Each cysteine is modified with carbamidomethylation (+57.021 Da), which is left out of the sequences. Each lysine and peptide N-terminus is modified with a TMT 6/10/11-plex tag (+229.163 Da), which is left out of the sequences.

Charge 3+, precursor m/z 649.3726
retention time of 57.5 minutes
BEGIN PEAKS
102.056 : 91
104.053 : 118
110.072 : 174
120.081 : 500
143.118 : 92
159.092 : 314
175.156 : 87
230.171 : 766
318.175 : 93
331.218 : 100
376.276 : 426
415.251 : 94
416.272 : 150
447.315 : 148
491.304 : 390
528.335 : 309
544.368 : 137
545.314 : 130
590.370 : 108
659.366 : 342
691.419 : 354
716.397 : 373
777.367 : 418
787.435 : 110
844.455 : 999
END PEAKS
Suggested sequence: GAGLMGAGIAQVTVDK
Probability: 0.99
Elemental formula: C79[13C]8H150N20[15N]2O25S; Calculated monoisotopic mass: 1945.1072 Da; Matched intensity: 59%; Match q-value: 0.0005; Protein match: Trifunctional enzyme subunit alpha, mitochondrial (hadhab, A3KMH5); Residues: 368-383; Order not shown by the fragments: G1-G3, M5-G6, I9-V12
Interpreted peaks: b8 844.455, whole tag 230.171, y1 376.276, y2 491.304, b6 716.397, y4 691.419, b4 528.335, immonium M 104.053, b7 787.435, y3 590.370, b3 415.251

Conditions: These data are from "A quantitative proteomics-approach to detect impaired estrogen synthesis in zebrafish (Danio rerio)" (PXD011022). Sample organism: Danio rerio. Experimental condition: material: liver; time: 21 days exposure. Digestion of the proteins employed trypsin. Mass spectrometer used: Q Exactive.